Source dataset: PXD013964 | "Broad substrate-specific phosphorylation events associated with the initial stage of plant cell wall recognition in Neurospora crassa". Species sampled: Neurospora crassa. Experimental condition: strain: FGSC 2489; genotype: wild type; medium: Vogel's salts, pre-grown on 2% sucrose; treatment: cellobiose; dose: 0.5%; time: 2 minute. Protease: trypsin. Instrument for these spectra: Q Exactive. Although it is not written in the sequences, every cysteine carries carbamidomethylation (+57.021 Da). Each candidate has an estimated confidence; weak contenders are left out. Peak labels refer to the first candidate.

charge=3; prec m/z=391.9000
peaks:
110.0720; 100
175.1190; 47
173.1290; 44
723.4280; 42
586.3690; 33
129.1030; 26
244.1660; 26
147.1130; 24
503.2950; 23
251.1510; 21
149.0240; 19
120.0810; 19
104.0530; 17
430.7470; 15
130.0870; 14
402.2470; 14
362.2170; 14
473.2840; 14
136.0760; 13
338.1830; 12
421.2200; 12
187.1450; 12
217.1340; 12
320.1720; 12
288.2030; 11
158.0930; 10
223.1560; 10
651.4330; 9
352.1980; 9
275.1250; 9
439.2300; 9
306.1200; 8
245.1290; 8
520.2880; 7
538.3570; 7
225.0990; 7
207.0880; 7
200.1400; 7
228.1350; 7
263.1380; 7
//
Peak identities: 110.0720 = Imm-H; 158.0930 = y1-NH3; 173.1290 = a2; 175.1190 = y1; 200.1400 = int. LN-CO; 217.1340 = b4-H2O++; 223.1560 = int. LH-CO; 228.1350 = int. LN; 251.1510 = int. LH; 275.1250 = int. HH; 320.1720 = int. SLH-H2O; 338.1830 = int. SLH; 362.2170 = y6++; 430.7470 = y7++; 473.2840 = y4; 586.3690 = y5; 723.4280 = y6
Proposed peptide: ISLHHLNIAR (prob. 0.99)
Modifications: none
Precursor error: +0.3 ppm
Share of listed intensity explained: 57%
Protein: NADPH--cytochrome P450 reductase (cprA, Q7SEI4)
Protein's organism: Neurospora crassa